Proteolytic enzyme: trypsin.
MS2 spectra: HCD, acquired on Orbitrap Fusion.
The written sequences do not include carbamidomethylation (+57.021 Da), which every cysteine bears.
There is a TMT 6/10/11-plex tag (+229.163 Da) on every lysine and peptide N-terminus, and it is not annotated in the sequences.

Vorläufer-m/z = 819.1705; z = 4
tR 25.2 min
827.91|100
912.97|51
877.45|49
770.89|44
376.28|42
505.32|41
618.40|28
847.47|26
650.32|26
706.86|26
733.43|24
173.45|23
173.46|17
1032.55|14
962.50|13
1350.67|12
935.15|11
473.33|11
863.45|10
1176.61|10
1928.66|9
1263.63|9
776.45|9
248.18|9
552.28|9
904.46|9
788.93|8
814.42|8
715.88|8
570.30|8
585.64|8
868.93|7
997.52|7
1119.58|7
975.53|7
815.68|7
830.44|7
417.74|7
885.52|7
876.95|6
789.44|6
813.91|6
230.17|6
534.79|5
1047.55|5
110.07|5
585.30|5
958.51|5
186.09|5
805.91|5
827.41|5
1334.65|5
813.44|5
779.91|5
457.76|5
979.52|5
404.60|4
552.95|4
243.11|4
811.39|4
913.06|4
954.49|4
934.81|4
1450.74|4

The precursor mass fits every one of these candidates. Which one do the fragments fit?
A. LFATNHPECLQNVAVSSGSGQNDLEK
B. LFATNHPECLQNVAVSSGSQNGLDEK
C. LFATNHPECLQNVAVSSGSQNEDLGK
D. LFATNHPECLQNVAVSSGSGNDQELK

A: LFATNHPECLQNVAVSSGSGQNDLEK.

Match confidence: 99%
Explained peaks: 110.07 immonium H | 186.09 int. GQ | 230.17 whole tag | 243.11 int. QN | 376.28 y1 | 505.32 y2 | 570.30 b8²⁺ | 618.40 y3 | 650.32 b9²⁺ | 706.86 b10²⁺ | 733.43 y4 | 770.89 b11²⁺ | 776.45 b5 | 827.91 b12²⁺ | 830.44 y5-NH3 | 847.47 y5 | 868.93 b13-NH3²⁺ | 877.45 b13²⁺ | 904.46 b14-NH3²⁺ | 912.97 b14²⁺ | 958.51 y6-NH3 | 962.50 b15²⁺ | 975.53 y6 | 1032.55 y7 | 1119.58 y8 | 1176.61 y9 | 1263.63 y10 | 1350.67 y11